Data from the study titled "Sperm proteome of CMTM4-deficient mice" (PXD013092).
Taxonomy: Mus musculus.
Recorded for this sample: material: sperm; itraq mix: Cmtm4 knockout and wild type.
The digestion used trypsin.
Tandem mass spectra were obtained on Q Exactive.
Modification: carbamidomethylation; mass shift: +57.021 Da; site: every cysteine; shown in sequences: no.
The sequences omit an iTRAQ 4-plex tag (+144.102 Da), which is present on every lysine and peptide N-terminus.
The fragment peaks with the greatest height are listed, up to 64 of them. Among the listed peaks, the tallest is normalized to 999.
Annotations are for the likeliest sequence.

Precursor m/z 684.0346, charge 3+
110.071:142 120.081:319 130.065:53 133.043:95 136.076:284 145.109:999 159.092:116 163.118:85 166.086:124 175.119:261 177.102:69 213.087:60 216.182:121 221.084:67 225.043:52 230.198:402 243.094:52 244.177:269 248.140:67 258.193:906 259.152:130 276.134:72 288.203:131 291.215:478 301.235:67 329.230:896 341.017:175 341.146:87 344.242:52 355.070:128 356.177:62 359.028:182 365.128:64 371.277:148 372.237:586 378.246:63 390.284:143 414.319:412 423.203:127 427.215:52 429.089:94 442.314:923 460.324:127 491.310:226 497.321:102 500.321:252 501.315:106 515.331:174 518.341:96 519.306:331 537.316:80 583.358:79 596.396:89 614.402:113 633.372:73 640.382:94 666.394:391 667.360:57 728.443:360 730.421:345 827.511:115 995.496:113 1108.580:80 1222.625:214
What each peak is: 291.215 is y1+ | 390.284 is y2+ | 518.341 is y3+ | 633.372 is y4+ | 730.421 is y5+ | 258.193 is b1+ | 371.277 is b2+ | 515.331 is b4+ | 614.402 is b5+ | 728.443 is b6+ | 827.511 is b7+ | 501.315 is y3-NH3+ | 497.321 is b4-H2O+ | 230.198 is a1+ | 341.146 is int. PDQ | 365.128 is int. CGF | 120.081 is immonium F | 133.043 is immonium C(cam) | 145.109 is whole tag
Interpretation: ILGSVNVCGFEPDQVK (prob. 99%)
Formula: C85[13C]6H148N22[15N]2O27S; Calculated mass: 2049.0808 Da; Error: +0.5 ppm; Matched intensity: 39%; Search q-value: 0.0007; Source protein: Outer dense fiber protein 1 (Odf1, Q61999); Position in protein: 111-126; Neutral mass: 2049.082 Da; Specificity: one end was not made by the enzyme